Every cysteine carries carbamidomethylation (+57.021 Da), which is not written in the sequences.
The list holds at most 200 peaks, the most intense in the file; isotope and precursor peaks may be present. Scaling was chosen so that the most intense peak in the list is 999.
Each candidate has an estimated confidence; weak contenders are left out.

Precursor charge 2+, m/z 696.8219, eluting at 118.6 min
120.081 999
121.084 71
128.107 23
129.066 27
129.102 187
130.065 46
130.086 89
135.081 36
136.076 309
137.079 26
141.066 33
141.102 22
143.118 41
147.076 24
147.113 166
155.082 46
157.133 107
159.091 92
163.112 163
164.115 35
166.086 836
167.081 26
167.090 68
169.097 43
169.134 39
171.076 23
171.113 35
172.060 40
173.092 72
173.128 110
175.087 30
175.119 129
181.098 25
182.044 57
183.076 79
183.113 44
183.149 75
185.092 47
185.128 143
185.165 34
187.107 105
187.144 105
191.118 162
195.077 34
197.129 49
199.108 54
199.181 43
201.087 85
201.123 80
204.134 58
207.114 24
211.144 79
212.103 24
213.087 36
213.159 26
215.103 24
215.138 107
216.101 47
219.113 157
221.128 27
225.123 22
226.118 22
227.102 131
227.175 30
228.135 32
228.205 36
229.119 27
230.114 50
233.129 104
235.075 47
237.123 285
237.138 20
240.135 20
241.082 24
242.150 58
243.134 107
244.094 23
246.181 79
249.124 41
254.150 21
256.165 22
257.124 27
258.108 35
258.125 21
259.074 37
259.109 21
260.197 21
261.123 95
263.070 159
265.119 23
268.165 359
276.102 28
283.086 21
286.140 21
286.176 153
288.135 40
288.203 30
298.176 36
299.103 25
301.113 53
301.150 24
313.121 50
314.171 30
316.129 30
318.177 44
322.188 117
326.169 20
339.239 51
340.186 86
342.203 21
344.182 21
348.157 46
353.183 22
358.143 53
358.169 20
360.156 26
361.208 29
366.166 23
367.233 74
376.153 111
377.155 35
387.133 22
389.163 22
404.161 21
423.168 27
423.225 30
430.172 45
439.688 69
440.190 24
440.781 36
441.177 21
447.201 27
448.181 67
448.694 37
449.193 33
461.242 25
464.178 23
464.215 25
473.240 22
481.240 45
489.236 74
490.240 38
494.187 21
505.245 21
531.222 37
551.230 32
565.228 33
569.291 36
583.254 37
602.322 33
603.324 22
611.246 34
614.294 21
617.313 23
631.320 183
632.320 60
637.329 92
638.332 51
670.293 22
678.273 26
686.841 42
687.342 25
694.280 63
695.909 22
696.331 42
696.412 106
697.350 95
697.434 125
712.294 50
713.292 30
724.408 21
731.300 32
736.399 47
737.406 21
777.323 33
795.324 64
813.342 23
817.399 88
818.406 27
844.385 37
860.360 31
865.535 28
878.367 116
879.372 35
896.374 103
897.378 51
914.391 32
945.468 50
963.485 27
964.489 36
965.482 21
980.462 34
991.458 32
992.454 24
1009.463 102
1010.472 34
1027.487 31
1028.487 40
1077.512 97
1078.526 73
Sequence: WEPYWPPDFR, 98%
Mods: none; Formula: C70H85N15O16; Calculated mass: 1391.6299 Da; Precursor mass error: -0.4 ppm; Bond coverage: 6 of 9; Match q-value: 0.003; Protein match: Insulin receptor (INSR, P06213); Location: 516-525; Species: Homo sapiens; Observed mass: 1391.629 Da
Marked peaks:
immonium F 120.081
immonium Y 136.076
y5 631.320
y1 175.119
y2 322.188
y8 1077.512
immonium W 159.091
y6 817.399
immonium F M+1 121.084
y5 M+1 632.320
a2 288.135
y7 980.462
b2 316.129
internal PYW 447.201
y6 M+1 818.406
internal PDF 360.156
immonium Y M+1 137.079
y5-NH3 614.294

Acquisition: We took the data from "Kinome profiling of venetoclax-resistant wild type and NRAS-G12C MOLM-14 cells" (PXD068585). This sample is of Homo sapiens origin. The study asks how acute myeloid leukemia cells become resistant to venetoclax and gilteritinib, with RAS pathway stimulation as the suspected cause. Kinome profiling by multiplexed kinase inhibitor bead enrichment compared MOLM-14 cells with wild type or G12C-mutant NRAS, either treatment-naive or venetoclax resistant. Sample details: strain: MOLM-14; material: cells; genotype: NRAS G12C; extract: multiplexed kinase inhibitor bead enrichment. Proteins were proteolysed with trypsin. Instrument: Q Exactive HF (fragmentation by HCD).